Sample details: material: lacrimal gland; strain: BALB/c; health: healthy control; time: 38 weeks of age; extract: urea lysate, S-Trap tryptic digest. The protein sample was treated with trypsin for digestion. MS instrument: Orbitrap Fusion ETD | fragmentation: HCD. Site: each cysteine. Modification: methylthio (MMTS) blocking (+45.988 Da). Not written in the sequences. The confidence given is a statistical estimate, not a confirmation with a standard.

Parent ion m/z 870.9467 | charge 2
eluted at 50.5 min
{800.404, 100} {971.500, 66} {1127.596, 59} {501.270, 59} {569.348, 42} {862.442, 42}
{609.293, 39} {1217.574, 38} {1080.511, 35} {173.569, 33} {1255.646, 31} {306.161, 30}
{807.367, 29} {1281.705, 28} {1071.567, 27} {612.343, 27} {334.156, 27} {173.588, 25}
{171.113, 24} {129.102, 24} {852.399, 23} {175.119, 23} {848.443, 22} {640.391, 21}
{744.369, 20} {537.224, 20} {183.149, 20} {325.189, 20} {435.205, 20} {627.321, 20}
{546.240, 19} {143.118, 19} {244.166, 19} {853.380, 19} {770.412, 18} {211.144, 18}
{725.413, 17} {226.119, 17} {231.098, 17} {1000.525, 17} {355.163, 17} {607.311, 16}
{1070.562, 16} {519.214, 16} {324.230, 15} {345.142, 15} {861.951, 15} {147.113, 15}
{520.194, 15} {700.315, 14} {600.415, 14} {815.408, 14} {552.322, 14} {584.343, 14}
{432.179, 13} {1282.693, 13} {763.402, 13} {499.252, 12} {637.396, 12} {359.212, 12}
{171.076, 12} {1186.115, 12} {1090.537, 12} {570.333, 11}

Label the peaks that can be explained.
175.119 (y1 +R), 607.311 (y5), 744.369 (y6 +H), 815.408 (y7 +A), 971.500 (y9 +VG), 1070.562 (y10 +V), 1127.596 (y11 +G), 1255.646 (y12 +Q), 770.412 (b7), 226.119 (b2-H2O), 861.951 (precursor-H2O++), 862.442 (precursor-NH3++)

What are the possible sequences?
KDLEQGVVGAHGLLCR - 99%